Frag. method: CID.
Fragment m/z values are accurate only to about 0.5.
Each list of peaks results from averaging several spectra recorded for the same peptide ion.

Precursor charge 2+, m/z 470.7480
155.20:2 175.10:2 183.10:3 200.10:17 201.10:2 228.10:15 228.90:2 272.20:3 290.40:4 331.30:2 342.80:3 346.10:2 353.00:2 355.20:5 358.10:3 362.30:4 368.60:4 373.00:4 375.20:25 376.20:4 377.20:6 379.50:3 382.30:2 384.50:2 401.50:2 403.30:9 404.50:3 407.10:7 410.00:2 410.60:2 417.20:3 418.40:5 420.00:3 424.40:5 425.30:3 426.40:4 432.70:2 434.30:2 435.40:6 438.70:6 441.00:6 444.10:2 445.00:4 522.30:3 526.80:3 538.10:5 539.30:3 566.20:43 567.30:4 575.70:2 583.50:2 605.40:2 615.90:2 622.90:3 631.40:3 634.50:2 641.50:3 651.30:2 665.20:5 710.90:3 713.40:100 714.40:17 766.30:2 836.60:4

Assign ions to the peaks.
y_1 at 175.10, a_2 at 200.10, b_2 at 228.10, y_2-H2O at 272.20, b_3-NH3 at 358.10, b_3 at 375.20, b_3 isotope at 376.20, y_3 at 403.30, y_4 at 566.20, y_4 isotope at 567.30, b_5 at 651.30, y_5 at 713.40, y_5 isotope at 714.40, b_6 at 766.30

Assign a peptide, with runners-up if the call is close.
NLFYLDR 98%

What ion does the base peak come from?
m/z 713.40, ion y_5, the last 5 residues (FYLDR), charge 1+.

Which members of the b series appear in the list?
b2, b3, b5 and b6.

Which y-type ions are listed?
y1, y3, y4 and y5.

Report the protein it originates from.
Uncharacterized acyltransferase C428.14 (SPBC428.14, O94361), residues 78 to 84.